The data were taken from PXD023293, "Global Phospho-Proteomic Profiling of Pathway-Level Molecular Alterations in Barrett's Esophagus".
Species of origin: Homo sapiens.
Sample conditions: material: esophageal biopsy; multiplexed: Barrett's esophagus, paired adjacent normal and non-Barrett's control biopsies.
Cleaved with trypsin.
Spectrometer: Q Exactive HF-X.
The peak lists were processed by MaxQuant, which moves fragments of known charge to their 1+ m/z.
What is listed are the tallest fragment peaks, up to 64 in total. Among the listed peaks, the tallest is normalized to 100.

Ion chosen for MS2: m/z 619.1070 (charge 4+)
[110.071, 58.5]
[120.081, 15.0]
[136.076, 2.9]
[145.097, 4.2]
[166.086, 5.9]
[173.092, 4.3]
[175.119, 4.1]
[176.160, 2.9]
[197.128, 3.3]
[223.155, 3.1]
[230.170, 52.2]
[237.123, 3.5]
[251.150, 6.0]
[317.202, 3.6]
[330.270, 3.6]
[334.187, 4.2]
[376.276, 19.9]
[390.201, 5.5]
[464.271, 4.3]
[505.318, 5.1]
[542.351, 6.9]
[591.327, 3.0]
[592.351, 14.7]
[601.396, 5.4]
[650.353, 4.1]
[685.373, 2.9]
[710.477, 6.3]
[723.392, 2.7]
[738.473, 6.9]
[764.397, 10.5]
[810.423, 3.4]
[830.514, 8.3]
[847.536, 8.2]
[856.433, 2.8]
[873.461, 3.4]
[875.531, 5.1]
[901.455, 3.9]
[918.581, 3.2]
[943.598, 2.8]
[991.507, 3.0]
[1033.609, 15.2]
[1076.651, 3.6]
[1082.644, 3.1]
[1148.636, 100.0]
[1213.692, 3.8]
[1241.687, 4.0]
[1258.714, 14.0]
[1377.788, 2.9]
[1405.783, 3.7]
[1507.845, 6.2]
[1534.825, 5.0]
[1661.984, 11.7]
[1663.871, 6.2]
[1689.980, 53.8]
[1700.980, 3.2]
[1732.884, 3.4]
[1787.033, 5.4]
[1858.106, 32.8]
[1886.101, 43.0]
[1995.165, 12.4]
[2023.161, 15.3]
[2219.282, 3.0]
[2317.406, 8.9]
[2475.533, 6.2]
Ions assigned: 110.071 imm(H); 120.081 imm(F); 145.097 TA-CO internal; 166.086 y1; 173.092 TA internal; 197.128 PV internal; 223.155 HL-CO internal; 230.170 tag ion; 237.123 y2; 251.150 HL internal; 317.202 b1; 334.187 PVH internal; 464.271 b2; 542.351 PSK(tmt) internal; 685.373 PK(tmt)DD internal; 738.473 PSK(tmt)PV internal; 875.531 PSK(tmt)PVH internal; 918.581 b4; 1033.609 b5; 1148.636 b6; 1661.984 a9; 1689.980 b9; 1787.033 b10; 1858.106 a11; 1886.101 b11; 1995.165 a12; 2023.161 b12; 2219.282 b14-H2O
Suggested sequence: (tmt)-SFPK(tmt)DDPSK(tmt)PVHLTAF - firm, 99%
Modifications: a TMT 6/10/11-plex tag on the N-terminus, a TMT 6/10/11-plex tag on K4 and a TMT 6/10/11-plex tag on K9
Formula: C107[13C]12H184N23[15N]3O30
Precursor error: +0.1 ppm
Bond coverage: 11 of 15
Taxon: Homo sapiens
Precursor neutral mass: 2472.399 Da
Peptide ends: one end was not made by the enzyme
Order not shown by the fragments: P3-K4, P7-K9, L13-T14